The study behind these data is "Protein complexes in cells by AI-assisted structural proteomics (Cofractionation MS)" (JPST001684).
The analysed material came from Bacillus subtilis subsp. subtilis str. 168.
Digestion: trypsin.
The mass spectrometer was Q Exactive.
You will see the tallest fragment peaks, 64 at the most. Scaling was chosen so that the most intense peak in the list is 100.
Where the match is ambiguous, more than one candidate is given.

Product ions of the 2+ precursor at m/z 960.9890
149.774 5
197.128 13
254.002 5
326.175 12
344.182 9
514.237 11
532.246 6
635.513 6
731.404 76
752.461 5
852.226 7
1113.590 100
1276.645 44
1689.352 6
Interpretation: LTEMGIYPAVDPLASTSR
How sure: fairly high, 90%
Modified residues: none | Elemental formula: C84H137N21O28S | Calculated monoisotopic mass: 1919.9663 Da | Share of listed intensity explained: 85% | Bond coverage: 5 of 17 | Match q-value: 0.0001 | Protein match: ATP synthase subunit beta (atpD, P37809) | Observed mass: 1919.963 Da | Residues the ladder does not order: L1-E3, M4-G5, P8-D11, P12-R18
Peak annotations: y7 (731.40) | y11 (1113.59) | y12 (1276.65) | b3 (344.18) | b5 (532.25) | b2-18 (197.13) | b5-18 (514.24)